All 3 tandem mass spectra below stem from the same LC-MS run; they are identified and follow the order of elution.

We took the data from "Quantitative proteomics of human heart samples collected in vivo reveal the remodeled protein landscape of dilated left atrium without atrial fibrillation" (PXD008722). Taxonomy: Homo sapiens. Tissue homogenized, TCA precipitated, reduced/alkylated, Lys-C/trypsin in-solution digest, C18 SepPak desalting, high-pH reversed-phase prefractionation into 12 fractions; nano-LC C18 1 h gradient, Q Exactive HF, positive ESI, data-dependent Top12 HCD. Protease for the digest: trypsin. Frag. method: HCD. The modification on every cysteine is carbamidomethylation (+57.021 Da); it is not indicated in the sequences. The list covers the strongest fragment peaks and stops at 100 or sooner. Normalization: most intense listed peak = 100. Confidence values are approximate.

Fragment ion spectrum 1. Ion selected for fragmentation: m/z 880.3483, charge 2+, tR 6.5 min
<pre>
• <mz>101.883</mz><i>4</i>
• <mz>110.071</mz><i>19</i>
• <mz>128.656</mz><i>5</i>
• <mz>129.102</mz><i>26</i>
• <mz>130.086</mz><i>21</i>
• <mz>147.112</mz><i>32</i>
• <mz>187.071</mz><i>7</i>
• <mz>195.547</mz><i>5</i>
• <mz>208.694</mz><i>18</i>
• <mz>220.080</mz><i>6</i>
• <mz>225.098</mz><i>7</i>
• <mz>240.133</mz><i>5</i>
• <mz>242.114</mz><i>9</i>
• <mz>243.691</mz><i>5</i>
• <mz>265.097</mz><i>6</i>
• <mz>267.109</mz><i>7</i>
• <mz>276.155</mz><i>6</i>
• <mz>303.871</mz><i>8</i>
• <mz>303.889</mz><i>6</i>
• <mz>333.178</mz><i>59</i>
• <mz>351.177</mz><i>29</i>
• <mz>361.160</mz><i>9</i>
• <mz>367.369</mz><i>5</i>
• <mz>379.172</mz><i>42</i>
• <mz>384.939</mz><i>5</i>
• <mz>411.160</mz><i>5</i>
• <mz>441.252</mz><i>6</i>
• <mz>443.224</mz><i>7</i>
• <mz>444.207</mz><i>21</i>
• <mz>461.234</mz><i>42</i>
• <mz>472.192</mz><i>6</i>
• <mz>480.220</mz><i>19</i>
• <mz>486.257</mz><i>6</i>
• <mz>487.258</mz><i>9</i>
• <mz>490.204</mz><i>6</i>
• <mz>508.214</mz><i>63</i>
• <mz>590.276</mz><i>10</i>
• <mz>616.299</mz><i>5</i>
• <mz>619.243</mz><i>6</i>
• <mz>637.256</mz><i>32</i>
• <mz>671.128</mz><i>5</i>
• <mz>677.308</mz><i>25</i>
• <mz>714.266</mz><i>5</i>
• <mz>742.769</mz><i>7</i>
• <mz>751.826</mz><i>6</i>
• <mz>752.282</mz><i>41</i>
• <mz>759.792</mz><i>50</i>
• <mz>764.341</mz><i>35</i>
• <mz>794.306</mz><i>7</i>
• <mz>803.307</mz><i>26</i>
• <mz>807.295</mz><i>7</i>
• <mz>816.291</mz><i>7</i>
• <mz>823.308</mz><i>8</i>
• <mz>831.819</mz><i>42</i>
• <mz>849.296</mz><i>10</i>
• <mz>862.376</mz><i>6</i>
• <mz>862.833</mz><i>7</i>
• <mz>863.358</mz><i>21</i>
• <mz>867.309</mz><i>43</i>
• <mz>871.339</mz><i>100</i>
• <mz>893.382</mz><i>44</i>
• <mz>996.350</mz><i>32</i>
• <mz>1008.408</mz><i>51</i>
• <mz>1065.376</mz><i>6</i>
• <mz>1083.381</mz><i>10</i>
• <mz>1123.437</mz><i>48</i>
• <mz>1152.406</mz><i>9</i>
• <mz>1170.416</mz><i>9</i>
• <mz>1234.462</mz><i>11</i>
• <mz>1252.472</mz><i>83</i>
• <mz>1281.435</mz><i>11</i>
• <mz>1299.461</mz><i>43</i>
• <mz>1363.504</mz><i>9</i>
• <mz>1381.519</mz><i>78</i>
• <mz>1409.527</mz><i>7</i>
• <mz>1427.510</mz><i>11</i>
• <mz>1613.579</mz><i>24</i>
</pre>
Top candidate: PGSHEEDDESSEQGEK
Estimated probability: 99%
Formula: C68H102N20O35
Calculated monoisotopic mass: 1758.6816 Da
Backbone bonds with an ion: 15 of 15
Observed mass: 1758.682 Da
Order not fixed by the main ion series: none
Annotated peaks:
110.071  imm H
129.102  y(1)-H2O
130.086  y(1)-NH3
147.112  y(1)
187.071  GE internal
225.098  SH internal
242.114  b(3)
267.109  HE internal
276.155  y(2)
333.178  y(3)
351.177  a(4)
361.160  b(4)-H2O
379.172  b(4)
411.160  GSHE internal
443.224  y(4)-H2O
444.207  y(4)-NH3
461.234  y(4)
480.220  a(5)
490.204  b(5)-H2O
508.214  b(5)
590.276  y(5)
619.243  b(6)-H2O
637.256  b(6)
677.308  y(6)
714.266  b(13)^2
742.769  b(14)^2
752.282  b(7)
759.792  y(13)^2
764.341  y(7)
794.306  y(14)-H2O^2
803.307  y(14)^2
807.295  b(15)^2
823.308  y(15)-NH3^2
831.819  y(15)^2
849.296  b(8)-H2O
867.309  b(8)
871.339  precursor-H2O^2
893.382  y(8)
996.350  b(9)
1008.408  y(9)
1065.376  b(10)-H2O
1083.381  b(10)
1123.437  y(10)
1152.406  b(11)-H2O
1170.416  b(11)
1234.462  y(11)-H2O
1252.472  y(11)
1281.435  b(12)-H2O
1299.461  b(12)
1363.504  y(12)-H2O
1381.519  y(12)
1427.510  b(13)
1613.579  b(15)

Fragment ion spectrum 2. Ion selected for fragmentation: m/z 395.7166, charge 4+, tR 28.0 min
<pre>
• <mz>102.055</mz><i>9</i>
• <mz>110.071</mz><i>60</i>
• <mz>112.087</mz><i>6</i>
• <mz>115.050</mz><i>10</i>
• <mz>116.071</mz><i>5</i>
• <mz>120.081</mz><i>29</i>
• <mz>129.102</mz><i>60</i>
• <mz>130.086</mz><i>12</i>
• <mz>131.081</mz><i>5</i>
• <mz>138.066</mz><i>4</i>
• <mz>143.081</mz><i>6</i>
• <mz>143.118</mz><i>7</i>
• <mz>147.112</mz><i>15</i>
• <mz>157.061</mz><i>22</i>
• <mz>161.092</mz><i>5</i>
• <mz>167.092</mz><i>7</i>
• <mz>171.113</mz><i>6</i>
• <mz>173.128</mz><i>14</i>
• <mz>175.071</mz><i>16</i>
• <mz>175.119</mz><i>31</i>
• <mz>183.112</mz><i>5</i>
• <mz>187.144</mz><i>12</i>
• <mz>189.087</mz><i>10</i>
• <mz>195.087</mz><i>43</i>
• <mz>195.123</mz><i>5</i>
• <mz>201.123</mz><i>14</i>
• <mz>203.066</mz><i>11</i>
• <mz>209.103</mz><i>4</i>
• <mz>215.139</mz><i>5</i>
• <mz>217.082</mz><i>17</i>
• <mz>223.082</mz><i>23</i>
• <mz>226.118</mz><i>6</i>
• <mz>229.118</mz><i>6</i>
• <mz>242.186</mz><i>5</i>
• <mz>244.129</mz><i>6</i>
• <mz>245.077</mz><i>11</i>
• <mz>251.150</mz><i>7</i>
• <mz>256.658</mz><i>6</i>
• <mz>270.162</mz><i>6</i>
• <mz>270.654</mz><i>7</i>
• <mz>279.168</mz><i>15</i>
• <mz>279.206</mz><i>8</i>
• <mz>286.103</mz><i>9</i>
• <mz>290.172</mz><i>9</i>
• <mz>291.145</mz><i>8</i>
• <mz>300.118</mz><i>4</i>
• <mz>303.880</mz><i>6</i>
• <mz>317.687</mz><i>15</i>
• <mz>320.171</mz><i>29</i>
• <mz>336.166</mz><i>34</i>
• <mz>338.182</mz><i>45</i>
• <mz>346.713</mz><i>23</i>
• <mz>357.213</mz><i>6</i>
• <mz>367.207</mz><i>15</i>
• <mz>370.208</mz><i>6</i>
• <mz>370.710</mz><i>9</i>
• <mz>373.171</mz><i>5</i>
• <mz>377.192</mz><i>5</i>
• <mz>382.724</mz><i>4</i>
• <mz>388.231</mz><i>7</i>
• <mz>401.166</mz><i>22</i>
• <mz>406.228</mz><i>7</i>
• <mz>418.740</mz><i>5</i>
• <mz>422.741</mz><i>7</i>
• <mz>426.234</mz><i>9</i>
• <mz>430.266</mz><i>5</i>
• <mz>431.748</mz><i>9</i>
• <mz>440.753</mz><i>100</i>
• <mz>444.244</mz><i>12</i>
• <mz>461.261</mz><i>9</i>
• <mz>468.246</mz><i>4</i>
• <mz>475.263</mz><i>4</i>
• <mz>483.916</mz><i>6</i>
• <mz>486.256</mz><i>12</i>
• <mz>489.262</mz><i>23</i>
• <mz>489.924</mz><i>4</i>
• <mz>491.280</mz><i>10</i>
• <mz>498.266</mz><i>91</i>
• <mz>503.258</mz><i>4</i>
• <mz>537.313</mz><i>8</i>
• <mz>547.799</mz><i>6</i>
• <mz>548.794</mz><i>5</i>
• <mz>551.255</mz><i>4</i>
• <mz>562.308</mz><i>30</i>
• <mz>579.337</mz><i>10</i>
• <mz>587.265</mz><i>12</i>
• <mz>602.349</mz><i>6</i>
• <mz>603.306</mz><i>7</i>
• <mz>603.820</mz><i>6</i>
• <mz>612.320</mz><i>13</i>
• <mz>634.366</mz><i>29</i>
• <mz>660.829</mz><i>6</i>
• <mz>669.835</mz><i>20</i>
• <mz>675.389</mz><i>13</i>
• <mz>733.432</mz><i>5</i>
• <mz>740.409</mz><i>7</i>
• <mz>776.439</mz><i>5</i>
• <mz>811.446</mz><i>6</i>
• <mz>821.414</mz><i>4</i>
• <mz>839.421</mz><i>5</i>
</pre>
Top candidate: IKN(+0.98)EVDSTLTFRR
Estimated probability: 99%
Formula: C68H114N20O23
Calculated monoisotopic mass: 1578.8366 Da
Backbone bonds with an ion: 8 of 12
Observed mass: 1578.837 Da
Order not fixed by the main ion series: I1-K2, S7-T8, T10-R12
Annotated peaks:
102.055  imm E
112.087  imm R-NH3
120.081  imm F
175.119  y(1)
242.186  b(2)
290.172  y(4)^2
346.713  y(5)^2
357.213  b(3)
373.171  KN(+0.98)E internal
388.231  y(6)-H2O^2
431.748  y(7)-H2O^2
440.753  y(7)^2
461.261  y(3)-NH3
468.246  b(4)-H2O
486.256  b(4)
489.262  y(8)-H2O^2
498.266  y(8)^2
547.799  y(9)^2
562.308  y(4)-NH3
579.337  y(4)
612.320  y(10)^2
660.829  y(11)-H2O^2
669.835  y(11)^2
675.389  y(5)-NH3
776.439  y(6)-NH3

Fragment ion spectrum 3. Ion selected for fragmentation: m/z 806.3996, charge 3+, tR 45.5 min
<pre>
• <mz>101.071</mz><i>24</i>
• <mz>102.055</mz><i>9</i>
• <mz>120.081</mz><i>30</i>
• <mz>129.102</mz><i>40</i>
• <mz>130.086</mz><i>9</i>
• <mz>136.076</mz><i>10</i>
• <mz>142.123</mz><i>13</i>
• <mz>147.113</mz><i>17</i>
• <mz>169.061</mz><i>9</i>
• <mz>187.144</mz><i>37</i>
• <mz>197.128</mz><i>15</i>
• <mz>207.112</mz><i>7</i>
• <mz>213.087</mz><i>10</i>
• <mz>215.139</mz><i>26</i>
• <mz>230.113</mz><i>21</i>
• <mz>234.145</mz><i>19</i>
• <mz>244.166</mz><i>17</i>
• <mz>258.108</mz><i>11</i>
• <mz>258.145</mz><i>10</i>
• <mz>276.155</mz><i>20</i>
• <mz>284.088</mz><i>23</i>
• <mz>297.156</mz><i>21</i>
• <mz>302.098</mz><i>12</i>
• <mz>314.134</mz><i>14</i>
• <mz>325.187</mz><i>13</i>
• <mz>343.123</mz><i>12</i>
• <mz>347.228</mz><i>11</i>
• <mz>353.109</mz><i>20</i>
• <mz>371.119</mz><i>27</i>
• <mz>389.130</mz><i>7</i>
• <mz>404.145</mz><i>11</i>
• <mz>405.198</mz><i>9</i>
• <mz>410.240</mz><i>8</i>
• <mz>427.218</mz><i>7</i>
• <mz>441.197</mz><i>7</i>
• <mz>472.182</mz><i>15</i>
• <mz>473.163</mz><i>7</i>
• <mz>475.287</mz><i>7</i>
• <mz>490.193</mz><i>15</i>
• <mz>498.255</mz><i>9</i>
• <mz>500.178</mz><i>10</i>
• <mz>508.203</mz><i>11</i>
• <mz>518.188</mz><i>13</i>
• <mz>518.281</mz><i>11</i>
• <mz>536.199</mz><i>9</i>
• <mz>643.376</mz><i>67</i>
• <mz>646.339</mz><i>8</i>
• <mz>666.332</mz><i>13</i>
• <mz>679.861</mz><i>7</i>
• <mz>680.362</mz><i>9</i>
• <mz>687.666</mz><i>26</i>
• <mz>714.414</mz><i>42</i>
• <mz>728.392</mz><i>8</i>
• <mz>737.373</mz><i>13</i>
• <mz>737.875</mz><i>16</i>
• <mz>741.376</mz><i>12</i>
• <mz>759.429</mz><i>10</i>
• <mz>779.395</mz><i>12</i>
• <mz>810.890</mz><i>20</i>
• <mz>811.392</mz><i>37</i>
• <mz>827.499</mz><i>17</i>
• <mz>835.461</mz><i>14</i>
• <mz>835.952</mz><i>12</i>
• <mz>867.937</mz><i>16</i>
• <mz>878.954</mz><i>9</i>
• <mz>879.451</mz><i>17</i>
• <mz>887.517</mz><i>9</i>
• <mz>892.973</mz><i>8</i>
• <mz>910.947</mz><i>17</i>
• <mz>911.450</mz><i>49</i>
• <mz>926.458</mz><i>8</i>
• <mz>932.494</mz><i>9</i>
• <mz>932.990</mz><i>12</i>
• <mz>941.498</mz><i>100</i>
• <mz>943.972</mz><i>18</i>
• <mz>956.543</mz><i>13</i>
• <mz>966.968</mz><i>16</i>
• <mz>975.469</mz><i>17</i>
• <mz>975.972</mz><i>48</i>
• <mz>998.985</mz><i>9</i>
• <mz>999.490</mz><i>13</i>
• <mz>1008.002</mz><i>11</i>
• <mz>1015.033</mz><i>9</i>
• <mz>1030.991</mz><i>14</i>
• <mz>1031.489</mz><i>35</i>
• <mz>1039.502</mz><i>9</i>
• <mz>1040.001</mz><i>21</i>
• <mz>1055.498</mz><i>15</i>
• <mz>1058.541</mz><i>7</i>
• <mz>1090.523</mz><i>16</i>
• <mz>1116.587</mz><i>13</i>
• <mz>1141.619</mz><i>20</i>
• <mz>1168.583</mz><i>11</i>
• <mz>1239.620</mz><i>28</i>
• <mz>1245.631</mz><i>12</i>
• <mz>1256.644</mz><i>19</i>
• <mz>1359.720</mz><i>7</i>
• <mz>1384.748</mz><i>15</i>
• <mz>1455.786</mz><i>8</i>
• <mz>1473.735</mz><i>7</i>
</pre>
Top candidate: EGDSFPDTLAKN(+0.98)GQEIAPAQISK
Estimated probability: 98%
Formula: C104H165N27O39
Calculated monoisotopic mass: 2416.1758 Da
Backbone bonds with an ion: 17 of 22
Observed mass: 2416.177 Da
Order not fixed by the main ion series: E1-D3, T8-L9, G13-Q14, P18-A19
Annotated peaks:
101.071  imm Q
102.055  a(1)
120.081  imm F
129.102  y(1)-H2O
130.086  y(1)-NH3
147.113  y(1)
169.061  b(2)-H2O
234.145  y(2)
284.088  b(3)-H2O
297.156  PAQ internal
302.098  b(3)
314.134  PDT internal
347.228  y(3)
371.119  b(4)-H2O
389.130  b(4)
410.240  PAQI internal
427.218  PDTL internal
475.287  y(4)
498.255  PDTLA internal
508.203  a(5)
518.188  b(5)-H2O
536.199  b(5)
643.376  y(6)
714.414  y(7)
728.392  y(14)^2
827.499  y(8)
835.461  y(16)^2
892.973  y(17)^2
932.494  y(18)-H2O^2
932.990  y(18)-NH3^2
941.498  y(18)^2
956.543  y(9)
1015.033  y(19)^2
1058.541  y(20)^2
1141.619  y(11)
1239.620  y(12)-NH3
1256.644  y(12)
1384.748  y(13)
1455.786  y(14)